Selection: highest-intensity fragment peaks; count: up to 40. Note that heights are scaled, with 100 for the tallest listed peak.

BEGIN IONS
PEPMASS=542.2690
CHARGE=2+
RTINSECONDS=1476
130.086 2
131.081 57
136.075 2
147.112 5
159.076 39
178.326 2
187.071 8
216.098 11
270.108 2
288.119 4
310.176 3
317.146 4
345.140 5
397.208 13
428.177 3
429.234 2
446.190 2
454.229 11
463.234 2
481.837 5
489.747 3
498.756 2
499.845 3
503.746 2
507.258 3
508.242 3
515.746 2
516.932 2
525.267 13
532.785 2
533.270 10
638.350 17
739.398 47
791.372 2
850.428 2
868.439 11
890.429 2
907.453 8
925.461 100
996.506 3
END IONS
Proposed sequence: SAGETIQSYK
Estimated confidence: 99%
Next best: none in contention
Mods: none; Chemical formula: C46H74N12O18; Monoisotopic mass: 1082.5244 Da; Precursor mass error: -0.9 ppm; Bonds covered: 9 of 9; Observed mass: 1082.523 Da
What each peak is: 130.086 -> y1-NH3, 131.081 -> a2, 136.075 -> imm. Y, 147.112 -> y1, 159.076 -> b2, 187.071 -> internal-GE, 216.098 -> b3, 270.108 -> internal-GET-H2O, 288.119 -> internal-GET, 310.176 -> y2, 317.146 -> a4, 345.140 -> b4, 397.208 -> y3, 428.177 -> b5-H2O, 446.190 -> b5, 454.229 -> y8-H2O 2+, 463.234 -> y8 2+, 489.747 -> y9-H2O 2+, 498.756 -> y9 2+, 507.258 -> y4-H2O, 508.242 -> y4-NH3, 525.267 -> y4, 638.350 -> y5, 739.398 -> y6, 850.428 -> y7-H2O, 868.439 -> y7, 907.453 -> y8-H2O, 925.461 -> y8, 996.506 -> y9

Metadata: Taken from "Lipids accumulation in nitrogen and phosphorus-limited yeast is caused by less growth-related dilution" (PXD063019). Organisms in this study: Yarrowia lipolytica and Rhodotorula toruloides. Experimental condition: strain: IFO0880; material: cells; method: label-free data-dependent acquisition, Orbitrap Fusion Lumos. The protease used was trypsin. Fragmented by HCD.